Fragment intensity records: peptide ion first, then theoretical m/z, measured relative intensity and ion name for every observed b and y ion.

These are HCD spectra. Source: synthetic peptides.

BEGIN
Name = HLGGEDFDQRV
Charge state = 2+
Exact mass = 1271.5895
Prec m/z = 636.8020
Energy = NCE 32
idx, mz, intensity (%), Ion
1, 1135.538, 34, y10
2, 1022.454, 100, y9
3, 965.432, 9, y8
4, 908.411, 2, y7
5, 871.358, 16, b8
6, 779.368, 6, y6
7, 756.331, 2, b7
8, 664.341, 13, y5
9, 609.263, 5, b6
10, 578.263, 3, b10^2+
11, 568.273, 1, y10^2+
12, 517.273, 1, y4
13, 494.236, 3, b5
14, 402.246, 56, y3
15, 365.193, 1, b4
16, 308.172, 3, b3
17, 274.187, 2, y2
18, 251.150, 68, b2
END

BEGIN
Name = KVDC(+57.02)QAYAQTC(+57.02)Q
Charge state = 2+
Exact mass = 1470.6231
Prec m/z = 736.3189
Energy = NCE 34
idx, mz, intensity (%), Ion
1, 1165.531, 7, b10
2, 1064.483, 24, b9
3, 936.424, 35, b8
4, 865.387, 43, b7
5, 702.324, 32, b6
6, 631.287, 11, b5
7, 607.250, 5, y5
8, 583.269, 5, b10^2+
9, 536.213, 8, y4
10, 503.228, 5, b4
11, 468.716, 4, b8^2+
12, 433.197, 3, b7^2+
13, 408.155, 33, y3
14, 351.666, 5, b6^2+
15, 343.198, 9, b3
16, 307.107, 100, y2
17, 228.171, 4, b2
18, 147.076, 94, y1
END

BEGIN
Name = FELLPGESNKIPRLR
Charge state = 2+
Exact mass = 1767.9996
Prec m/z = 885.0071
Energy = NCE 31
idx, mz, intensity (%), Ion
1, 811.473, 2, y14^2+
2, 782.536, 3, y6
3, 746.952, 12, y13^2+
4, 690.410, 10, y12^2+
5, 654.441, 4, y5
6, 633.867, 50, y11^2+
7, 541.357, 12, y4
8, 492.309, 7, y8^2+
9, 390.202, 46, b3
10, 288.203, 4, y2
11, 277.118, 100, b2
12, 175.119, 14, y1
END